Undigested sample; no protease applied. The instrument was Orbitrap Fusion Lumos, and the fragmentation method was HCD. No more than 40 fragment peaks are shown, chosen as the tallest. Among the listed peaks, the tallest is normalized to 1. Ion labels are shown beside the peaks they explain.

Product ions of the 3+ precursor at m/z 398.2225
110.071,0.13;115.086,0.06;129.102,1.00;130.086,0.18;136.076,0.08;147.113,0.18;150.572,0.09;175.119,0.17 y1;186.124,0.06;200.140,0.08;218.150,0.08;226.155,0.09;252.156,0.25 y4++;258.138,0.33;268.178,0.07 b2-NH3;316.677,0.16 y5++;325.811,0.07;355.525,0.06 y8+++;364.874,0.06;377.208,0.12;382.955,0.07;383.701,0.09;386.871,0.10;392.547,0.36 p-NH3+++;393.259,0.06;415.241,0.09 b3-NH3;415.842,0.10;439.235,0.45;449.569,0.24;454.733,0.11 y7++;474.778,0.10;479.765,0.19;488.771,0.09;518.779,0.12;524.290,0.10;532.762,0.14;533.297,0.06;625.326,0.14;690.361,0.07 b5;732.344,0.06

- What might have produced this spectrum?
  KRFEEATRR (confidence 99%)